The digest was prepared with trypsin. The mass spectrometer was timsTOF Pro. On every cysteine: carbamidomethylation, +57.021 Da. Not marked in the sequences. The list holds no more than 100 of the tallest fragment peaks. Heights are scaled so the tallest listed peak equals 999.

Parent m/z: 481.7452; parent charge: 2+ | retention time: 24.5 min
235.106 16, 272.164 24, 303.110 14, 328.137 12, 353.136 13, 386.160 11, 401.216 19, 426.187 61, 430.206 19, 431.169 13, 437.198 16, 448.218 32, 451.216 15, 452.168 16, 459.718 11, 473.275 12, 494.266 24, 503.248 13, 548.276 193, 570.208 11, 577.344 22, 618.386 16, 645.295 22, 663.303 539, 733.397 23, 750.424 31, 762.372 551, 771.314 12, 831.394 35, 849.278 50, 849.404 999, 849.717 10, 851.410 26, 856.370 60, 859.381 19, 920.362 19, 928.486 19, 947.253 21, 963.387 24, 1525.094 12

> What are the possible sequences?
ISVDFEPR, probability 99%

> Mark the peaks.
{"y3": 401.216, "y4": 548.276, "y5-H2O": 645.295, "y5": 663.303, "y6": 762.372, "y7-H2O": 831.394, "y7": 849.404}

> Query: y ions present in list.
y3, y4, y5, y6 and y7.

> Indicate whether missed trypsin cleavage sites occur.
Count: 0.

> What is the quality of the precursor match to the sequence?
The theoretical m/z is 481.7507, which gives an error of -11.5 ppm.

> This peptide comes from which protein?
ubiquitinyl hydrolase 1 (PDIGIT_LOCUS2597, A0A9W4U475), residues 999 to 1006.